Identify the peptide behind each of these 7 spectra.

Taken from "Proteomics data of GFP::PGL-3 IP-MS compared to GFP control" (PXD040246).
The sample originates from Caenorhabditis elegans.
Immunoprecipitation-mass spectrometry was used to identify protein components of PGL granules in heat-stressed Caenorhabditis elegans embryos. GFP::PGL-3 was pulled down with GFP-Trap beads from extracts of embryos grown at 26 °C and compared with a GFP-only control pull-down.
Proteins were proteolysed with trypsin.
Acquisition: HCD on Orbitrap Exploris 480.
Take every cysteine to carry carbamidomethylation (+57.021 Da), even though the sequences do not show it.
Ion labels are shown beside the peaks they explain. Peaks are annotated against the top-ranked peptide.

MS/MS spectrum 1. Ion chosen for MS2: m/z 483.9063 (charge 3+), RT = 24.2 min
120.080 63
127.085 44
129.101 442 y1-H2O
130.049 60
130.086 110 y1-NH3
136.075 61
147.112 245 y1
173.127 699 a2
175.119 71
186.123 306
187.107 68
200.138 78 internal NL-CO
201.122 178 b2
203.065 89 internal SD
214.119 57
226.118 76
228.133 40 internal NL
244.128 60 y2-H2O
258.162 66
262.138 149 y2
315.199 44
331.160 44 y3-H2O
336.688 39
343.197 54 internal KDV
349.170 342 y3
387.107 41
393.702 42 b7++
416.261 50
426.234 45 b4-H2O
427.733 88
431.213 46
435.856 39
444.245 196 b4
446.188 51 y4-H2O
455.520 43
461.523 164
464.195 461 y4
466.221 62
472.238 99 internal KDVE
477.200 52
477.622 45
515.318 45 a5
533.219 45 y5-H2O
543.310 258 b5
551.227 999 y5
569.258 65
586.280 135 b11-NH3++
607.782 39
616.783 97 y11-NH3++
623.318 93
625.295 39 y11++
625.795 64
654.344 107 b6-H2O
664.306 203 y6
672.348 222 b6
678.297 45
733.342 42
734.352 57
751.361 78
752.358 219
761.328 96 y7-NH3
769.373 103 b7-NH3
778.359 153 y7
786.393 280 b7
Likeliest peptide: SLKDVENLSDSDK (secure, 99%)
PTMs: none
Measured neutral mass: 1448.697 Da

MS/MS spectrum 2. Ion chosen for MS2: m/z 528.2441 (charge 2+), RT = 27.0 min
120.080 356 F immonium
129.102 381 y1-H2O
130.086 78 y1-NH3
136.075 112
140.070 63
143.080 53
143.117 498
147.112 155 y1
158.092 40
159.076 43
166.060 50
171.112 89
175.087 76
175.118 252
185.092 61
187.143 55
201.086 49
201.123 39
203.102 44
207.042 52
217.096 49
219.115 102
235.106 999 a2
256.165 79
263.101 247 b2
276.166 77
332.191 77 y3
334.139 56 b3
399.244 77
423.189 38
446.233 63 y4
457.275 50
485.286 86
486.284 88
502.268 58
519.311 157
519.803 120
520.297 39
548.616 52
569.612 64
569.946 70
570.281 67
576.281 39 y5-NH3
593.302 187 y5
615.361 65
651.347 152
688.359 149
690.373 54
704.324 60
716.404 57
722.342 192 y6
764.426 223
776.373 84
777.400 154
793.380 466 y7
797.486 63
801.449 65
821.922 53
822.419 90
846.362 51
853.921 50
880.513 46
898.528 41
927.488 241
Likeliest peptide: DFAEFNGQK (secure, 99%)
PTMs: none
Measured neutral mass: 1054.474 Da

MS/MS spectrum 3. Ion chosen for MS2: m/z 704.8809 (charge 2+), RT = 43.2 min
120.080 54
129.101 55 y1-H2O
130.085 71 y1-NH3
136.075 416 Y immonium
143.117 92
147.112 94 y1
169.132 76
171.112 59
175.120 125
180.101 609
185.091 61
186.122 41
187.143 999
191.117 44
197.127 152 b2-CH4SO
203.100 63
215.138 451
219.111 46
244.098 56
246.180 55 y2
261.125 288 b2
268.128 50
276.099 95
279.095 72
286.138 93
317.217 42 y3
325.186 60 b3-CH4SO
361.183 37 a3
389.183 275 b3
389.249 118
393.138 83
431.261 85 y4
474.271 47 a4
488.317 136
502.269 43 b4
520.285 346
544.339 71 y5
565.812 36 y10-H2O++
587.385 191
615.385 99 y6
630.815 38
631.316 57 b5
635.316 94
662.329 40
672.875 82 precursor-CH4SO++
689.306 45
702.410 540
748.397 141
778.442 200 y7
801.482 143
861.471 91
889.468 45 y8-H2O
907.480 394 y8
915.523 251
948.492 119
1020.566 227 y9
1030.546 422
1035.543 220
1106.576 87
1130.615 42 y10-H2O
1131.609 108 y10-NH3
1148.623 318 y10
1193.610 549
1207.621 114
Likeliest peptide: LM(ox)QIEYALNAVK (secure, 99%)
PTMs: oxidation on M2
Measured neutral mass: 1407.747 Da

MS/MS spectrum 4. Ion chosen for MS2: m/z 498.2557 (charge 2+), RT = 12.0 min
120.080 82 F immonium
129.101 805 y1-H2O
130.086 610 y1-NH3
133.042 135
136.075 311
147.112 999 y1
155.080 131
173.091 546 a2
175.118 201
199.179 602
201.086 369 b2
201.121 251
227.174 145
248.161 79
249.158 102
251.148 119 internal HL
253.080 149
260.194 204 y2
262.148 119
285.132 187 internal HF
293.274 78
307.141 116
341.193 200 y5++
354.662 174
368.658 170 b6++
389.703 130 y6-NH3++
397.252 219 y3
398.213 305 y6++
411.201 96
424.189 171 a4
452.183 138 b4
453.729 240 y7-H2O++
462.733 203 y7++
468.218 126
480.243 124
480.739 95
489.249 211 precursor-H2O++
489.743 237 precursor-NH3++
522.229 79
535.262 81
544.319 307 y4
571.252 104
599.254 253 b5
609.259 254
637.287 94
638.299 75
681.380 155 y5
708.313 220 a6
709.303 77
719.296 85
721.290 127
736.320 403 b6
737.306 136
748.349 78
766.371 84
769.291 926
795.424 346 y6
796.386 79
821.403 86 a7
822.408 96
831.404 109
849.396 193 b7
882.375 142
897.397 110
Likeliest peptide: AENHFHLK (secure, 99%)
PTMs: none
Measured neutral mass: 994.497 Da

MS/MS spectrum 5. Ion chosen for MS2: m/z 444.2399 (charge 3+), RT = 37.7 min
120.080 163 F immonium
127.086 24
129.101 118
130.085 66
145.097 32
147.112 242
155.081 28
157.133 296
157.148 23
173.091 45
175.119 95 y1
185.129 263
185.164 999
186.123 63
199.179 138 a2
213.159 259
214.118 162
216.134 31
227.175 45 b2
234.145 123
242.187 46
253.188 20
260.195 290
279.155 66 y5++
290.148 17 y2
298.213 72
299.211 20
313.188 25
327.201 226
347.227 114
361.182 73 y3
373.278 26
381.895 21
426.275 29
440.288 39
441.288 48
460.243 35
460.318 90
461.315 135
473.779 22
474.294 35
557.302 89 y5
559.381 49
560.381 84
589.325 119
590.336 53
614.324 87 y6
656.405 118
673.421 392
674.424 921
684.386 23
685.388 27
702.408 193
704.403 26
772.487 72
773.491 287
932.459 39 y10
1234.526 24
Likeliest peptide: LITAGGGFGPVADR (probable, 90%)
PTMs: none
Measured neutral mass: 1329.698 Da

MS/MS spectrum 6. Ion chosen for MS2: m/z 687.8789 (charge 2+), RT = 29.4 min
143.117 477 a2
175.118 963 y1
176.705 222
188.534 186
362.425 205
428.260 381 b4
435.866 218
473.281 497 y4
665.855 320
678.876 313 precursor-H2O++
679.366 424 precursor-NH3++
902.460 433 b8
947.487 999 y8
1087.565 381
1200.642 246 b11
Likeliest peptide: GLTRPFTEGQLR (probable, 90%)
PTMs: none
Measured neutral mass: 1373.743 Da

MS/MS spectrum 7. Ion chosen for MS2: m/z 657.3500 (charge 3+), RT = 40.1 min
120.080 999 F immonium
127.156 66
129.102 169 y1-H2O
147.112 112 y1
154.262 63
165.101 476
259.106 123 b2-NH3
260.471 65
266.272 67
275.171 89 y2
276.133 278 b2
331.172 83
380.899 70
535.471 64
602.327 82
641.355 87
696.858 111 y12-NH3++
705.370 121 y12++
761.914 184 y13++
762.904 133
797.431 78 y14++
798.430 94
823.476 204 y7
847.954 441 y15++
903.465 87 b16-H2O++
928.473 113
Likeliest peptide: FQTAIESQELGHQLLQK (probable, 90%)
PTMs: none
Measured neutral mass: 1969.028 Da